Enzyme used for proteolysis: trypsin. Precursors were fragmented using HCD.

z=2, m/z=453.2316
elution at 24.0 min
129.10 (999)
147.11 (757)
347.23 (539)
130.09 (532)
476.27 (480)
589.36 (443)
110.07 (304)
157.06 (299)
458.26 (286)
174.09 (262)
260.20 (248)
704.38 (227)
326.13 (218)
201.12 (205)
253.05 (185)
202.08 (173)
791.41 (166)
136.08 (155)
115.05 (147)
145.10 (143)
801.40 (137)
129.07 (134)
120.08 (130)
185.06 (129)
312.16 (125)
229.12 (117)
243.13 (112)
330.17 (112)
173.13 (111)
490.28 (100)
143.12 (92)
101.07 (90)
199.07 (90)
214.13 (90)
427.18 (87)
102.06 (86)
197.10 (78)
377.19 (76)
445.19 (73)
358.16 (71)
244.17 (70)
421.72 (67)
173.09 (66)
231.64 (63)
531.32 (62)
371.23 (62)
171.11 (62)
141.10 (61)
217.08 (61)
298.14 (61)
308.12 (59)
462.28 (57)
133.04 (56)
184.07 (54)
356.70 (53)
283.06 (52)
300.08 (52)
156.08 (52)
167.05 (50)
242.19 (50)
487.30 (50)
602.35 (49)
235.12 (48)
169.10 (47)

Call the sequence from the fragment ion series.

The 2+ precursor ion, m/z 453.2316, has neutral mass 904.449 Da.

y series, reading in from the C-terminus, initial value water plus a proton (19.018):
y1 147.11: +128.09 = K
y2 260.20: +113.09 = L/I
y3 347.23: +87.03 = S
y4 476.27: +129.04 = E
y5 589.36: +113.09 = L/I
y6 704.38: +115.02 = D
y7 791.41: +87.03 = S
Final y -> MH+: 114.05 = N

For the matched peptide, NSDIESLK, the calculated mass is 904.450 Da. Telling L from I takes more than these masses.

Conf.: 99%
Fragment matches:
m/z 102.06: immonium E
m/z 129.10: y1-H2O
m/z 130.09: y1-NH3
m/z 147.11: y1
m/z 173.13: internal-SL-CO
m/z 174.09: a2
m/z 184.07: b2-H2O
m/z 185.06: b2-NH3
m/z 199.07: internal-ES-H2O
m/z 201.12: internal-SL
m/z 202.08: b2
m/z 217.08: internal-ES
m/z 229.12: internal-DI
m/z 242.19: y2-H2O
m/z 243.13: internal-IE
m/z 260.20: y2
m/z 300.08: b3-NH3
m/z 312.16: internal-IES-H2O
m/z 330.17: internal-IES
m/z 347.23: y3
m/z 358.16: internal-DIE
m/z 445.19: internal-SDIE
m/z 458.26: y4-H2O
m/z 476.27: y4
m/z 589.36: y5
m/z 704.38: y6
m/z 791.41: y7